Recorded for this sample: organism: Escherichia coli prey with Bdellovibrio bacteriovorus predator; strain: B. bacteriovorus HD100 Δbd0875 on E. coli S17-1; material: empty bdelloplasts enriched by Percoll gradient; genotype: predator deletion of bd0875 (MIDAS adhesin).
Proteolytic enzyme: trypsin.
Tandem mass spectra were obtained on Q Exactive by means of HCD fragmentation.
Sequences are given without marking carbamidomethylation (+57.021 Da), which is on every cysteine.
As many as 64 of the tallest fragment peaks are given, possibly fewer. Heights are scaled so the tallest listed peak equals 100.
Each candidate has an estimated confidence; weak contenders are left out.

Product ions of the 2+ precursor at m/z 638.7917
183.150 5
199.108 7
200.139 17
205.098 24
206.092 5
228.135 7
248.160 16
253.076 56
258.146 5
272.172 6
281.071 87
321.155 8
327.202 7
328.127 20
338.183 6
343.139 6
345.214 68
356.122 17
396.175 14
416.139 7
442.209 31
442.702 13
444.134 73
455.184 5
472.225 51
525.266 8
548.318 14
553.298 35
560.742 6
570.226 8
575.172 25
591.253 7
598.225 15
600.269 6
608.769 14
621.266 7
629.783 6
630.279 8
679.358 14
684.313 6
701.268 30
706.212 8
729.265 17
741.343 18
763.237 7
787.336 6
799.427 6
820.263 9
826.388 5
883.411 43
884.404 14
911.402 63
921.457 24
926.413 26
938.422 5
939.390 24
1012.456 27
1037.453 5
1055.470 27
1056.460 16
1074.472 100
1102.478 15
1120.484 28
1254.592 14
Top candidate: GFEGGQMPLYR with a sodium ion in place of a proton (+21.982 Da); the site is not settled
Confidence: 90%
Observed mass: 1275.569 Da
Identified fragments: 1074.472 = a10; 911.402 = a9; 701.268 = a7; 1055.470 = y9-NH3; 939.390 = b9; 921.457 = y8; 205.098 = b2; 328.127 = a3; 729.265 = b7; 356.122 = b3; 1102.478 = b10; 598.225 = b6; 548.318 = y4; 679.358 = y5; 570.226 = a6; 321.155 = y2-NH3; 630.279 = precursor-NH3++; 629.783 = precursor-H2O++; 338.183 = y2